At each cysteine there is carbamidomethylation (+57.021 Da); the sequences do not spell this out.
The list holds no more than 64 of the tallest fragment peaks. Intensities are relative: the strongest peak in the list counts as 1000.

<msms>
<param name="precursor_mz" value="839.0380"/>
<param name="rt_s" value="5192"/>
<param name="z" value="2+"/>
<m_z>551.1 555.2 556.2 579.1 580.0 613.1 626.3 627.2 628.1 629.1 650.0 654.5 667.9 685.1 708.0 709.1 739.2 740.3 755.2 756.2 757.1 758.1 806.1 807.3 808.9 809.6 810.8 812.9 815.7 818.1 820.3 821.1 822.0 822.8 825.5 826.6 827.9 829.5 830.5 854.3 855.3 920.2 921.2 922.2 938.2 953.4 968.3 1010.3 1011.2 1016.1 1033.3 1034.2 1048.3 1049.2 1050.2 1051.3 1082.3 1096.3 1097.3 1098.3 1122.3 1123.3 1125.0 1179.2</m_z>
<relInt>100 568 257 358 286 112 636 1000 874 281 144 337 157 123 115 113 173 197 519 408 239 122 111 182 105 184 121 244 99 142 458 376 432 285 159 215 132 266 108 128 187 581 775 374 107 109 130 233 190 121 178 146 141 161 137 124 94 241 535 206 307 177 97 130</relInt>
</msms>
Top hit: LANLALAGLTLAPLVVK (strong, 85%)
Modifications: none
Chemical formula: C79H141N19O20
Error: +0.8 ppm
Intensity explained: 19%
Bonds covered: 5 of 16
Measured neutral mass: 1676.061 Da
Annotated peaks: [(555.2, "y5"), (556.2, "y5 13C"), (579.1, "b6-NH3"), (626.3, "y6"), (739.2, "y7"), (938.2, "b10"), (953.4, "y9"), (1010.3, "y10"), (1011.2, "y10 13C"), (1122.3, "b12"), (1123.3, "b12 13C")]

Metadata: The proteins were cleaved with trypsin. Peptides were fragmented with CID. MS2 resolution: low (0.5 m/z tolerance).